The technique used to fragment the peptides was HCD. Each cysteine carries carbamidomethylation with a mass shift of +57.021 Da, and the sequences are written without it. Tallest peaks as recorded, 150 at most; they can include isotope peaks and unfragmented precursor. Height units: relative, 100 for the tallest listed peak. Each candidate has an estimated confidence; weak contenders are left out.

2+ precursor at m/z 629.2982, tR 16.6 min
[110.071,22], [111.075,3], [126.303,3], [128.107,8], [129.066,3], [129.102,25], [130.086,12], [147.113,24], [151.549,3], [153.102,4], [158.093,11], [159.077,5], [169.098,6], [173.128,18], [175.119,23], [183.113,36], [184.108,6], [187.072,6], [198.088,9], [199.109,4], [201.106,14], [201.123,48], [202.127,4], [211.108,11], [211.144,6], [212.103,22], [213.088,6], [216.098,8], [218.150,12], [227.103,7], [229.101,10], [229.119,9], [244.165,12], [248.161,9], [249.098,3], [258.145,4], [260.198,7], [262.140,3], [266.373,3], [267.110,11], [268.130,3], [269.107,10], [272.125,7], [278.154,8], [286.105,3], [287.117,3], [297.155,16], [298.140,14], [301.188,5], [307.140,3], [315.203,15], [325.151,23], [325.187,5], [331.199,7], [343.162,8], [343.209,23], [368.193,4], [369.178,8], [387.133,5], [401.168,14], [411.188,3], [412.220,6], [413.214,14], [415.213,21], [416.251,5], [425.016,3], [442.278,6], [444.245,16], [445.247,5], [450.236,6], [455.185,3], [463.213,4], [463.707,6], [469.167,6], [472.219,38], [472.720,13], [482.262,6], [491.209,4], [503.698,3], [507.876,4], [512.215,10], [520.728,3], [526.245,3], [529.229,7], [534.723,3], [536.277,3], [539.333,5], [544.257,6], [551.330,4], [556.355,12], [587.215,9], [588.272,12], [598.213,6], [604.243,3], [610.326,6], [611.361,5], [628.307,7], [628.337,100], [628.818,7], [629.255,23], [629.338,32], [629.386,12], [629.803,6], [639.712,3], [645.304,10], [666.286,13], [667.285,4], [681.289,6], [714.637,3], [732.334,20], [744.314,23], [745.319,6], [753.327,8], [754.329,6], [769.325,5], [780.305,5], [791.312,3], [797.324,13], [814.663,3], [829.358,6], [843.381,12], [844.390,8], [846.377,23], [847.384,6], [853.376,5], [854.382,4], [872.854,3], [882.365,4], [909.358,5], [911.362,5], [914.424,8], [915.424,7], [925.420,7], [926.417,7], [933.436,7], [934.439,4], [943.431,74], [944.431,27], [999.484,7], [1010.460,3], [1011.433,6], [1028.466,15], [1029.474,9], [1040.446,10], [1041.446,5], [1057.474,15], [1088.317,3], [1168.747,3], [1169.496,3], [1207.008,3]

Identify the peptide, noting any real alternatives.
VTNPNSTEHMK
Confidence: 0.99

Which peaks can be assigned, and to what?
147.113 y1 | 278.154 y2 | 415.213 y3 | 544.257 y4 | 645.304 y5 | 732.334 y6 | 846.377 y7 | 943.431 y8 | 472.219 y8^2+ | 1057.474 y9 | 201.123 b2 | 412.220 b4 | 843.381 b8 | 129.102 y1-H2O | 130.086 y1-NH3 | 526.245 y4-H2O | 829.358 y7-NH3 | 925.420 y8-H2O | 463.213 y8-H2O^2+ | 463.707 y8-NH3^2+ | 1040.446 y9-NH3 | 520.728 y9-NH3^2+ | 183.113 b2-H2O | 297.155 b3-H2O | 298.140 b3-NH3 | 173.128 a2 | 184.108 NP-CO internal | 198.088 TN-H2O internal | 212.103 NP internal | 216.098 TN internal | 249.098 EH-H2O internal | 267.110 EH internal | 269.107 HM internal | 529.229 PNSTE internal | 666.286 PNSTEH internal | 110.071 immonium H | 111.075 immonium H M+1 | 202.127 b2 M+1 | 472.720 y8^2+ M+1 | 667.285 PNSTEH internal M+1 | 844.390 b8 M+1 | 847.384 y7 M+1 | 926.417 y8-H2O M+1 | 944.431 y8 M+1 | 1041.446 y9-NH3 M+1

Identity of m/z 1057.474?
m/z: 1057.474 | Ion: y9 | Description: the last 9 residues (NPNSTEHMK), charge 1+